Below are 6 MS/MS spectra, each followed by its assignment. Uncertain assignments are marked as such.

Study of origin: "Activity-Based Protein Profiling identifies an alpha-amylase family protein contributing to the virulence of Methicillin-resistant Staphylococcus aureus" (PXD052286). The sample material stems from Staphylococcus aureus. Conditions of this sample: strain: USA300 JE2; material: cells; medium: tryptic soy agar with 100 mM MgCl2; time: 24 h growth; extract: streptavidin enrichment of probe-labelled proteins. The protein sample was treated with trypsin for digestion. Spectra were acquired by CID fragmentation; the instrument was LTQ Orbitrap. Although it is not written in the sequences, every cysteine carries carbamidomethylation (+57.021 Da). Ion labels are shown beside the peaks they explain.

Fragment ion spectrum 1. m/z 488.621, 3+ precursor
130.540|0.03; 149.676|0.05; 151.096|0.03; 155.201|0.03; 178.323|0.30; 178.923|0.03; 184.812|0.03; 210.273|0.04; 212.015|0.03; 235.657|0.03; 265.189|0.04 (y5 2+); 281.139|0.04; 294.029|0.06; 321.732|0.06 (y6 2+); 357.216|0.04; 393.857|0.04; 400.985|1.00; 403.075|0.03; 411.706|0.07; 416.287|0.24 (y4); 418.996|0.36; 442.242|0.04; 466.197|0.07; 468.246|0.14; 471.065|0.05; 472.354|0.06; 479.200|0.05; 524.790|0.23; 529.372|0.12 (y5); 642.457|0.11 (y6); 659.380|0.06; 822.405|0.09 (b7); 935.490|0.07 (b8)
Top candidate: TPELYFALLGVLK
Estimated confidence: 90%
PTMs: none | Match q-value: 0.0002 | Neutral mass: 1462.841 Da

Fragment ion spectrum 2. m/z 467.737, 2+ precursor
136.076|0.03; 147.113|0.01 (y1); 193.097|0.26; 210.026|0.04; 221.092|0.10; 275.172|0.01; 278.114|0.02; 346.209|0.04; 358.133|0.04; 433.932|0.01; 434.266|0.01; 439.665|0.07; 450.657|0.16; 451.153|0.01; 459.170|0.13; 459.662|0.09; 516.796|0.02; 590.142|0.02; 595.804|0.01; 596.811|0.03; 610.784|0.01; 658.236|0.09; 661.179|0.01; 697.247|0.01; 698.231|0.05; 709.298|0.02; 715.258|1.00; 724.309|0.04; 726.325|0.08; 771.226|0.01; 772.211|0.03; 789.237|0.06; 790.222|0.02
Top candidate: KDGIDVCK
Estimated confidence: 60%
Lower-ranked matches: other (40%)
Neutral mass: 933.459 Da

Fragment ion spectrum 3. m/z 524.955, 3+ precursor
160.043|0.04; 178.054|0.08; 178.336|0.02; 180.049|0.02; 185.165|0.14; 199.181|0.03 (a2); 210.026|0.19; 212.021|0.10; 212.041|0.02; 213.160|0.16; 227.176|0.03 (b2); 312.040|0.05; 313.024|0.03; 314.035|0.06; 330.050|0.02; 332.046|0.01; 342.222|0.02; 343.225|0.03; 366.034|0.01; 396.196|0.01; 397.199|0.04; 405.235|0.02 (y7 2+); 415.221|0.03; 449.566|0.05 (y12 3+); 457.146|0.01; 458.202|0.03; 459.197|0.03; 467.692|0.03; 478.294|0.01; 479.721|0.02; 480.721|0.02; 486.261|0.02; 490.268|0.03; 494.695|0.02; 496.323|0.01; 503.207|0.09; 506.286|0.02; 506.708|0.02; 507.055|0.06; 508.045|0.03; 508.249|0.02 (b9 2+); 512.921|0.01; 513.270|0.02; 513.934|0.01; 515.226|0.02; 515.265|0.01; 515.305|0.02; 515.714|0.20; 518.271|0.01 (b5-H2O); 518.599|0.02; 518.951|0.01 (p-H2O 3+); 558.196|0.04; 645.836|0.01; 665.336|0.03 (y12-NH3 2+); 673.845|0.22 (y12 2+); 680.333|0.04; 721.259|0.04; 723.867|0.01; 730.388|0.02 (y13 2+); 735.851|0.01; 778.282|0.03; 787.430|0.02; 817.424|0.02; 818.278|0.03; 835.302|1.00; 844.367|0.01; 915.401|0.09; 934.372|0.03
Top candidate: LIGHDIDHNALLNK
Estimated confidence: 90%
PTMs: none | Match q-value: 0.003 | Neutral mass: 1571.843 Da

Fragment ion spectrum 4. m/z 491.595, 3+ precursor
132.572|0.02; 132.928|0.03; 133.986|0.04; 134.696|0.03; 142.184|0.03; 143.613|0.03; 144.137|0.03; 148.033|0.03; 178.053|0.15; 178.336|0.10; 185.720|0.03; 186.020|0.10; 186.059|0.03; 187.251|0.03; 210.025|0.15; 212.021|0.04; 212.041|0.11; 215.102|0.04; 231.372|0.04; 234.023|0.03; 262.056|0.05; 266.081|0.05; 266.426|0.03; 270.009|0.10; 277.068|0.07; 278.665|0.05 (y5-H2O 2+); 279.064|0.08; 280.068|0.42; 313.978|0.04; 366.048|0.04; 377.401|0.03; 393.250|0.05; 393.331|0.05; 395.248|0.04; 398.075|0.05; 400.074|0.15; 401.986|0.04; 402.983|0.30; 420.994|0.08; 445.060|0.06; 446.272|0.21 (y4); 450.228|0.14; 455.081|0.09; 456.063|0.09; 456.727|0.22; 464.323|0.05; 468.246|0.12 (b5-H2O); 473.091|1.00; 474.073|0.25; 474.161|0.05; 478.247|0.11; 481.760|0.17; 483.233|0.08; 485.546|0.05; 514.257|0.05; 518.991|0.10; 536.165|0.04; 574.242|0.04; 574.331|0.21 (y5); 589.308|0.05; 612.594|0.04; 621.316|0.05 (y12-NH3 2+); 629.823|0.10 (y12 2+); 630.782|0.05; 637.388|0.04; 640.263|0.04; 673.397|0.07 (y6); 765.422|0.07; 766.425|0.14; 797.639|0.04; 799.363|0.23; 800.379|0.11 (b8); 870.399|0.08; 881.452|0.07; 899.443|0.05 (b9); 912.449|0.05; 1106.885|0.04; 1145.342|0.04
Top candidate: TLDGVEGQVQGITR
Estimated confidence: 90%
PTMs: none | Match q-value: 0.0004 | Protein match: UPF0478 protein SAV1739 (SAV1739, Q99TC5) | Taxon: Staphylococcus aureus | Neutral mass: 1471.763 Da

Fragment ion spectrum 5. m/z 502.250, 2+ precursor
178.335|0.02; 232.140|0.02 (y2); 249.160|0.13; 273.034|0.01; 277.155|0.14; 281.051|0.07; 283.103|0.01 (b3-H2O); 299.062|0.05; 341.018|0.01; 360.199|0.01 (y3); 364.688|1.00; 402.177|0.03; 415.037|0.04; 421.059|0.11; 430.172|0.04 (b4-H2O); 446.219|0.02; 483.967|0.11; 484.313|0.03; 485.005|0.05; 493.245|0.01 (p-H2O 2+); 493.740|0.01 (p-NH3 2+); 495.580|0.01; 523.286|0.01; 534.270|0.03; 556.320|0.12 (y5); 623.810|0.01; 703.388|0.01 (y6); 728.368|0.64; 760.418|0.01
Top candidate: EGNFPVQGR
Estimated confidence: 90%
PTMs: none | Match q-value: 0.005 | Neutral mass: 1002.485 Da

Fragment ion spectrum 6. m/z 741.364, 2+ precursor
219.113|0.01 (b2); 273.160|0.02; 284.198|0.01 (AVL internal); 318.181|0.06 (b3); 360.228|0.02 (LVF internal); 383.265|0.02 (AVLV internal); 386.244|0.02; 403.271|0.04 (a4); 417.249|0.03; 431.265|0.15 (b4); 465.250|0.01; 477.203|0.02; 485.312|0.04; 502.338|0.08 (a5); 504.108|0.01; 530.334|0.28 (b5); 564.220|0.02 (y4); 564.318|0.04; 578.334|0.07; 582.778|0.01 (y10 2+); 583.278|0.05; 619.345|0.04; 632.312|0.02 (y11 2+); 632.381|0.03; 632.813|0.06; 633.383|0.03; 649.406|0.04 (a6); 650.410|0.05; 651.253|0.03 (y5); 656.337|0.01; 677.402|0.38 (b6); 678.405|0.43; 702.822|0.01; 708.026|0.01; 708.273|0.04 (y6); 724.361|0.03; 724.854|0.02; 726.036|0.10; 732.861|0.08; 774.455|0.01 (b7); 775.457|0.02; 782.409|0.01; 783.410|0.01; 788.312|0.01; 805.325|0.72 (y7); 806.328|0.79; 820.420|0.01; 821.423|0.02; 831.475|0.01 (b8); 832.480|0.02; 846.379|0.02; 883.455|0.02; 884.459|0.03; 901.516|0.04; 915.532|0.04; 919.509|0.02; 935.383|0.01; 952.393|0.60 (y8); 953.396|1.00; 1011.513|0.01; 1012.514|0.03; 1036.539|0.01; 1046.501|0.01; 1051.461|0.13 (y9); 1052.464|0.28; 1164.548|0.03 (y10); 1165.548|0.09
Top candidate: FAVLVFPGSNCDR
Estimated confidence: 99%
PTMs: only the fixed ones | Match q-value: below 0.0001 | Protein match: Phosphoribosylformylglycinamidine synthase subunit PurQ (purQ, P65904) | Taxon: Staphylococcus aureus | Neutral mass: 1480.713 Da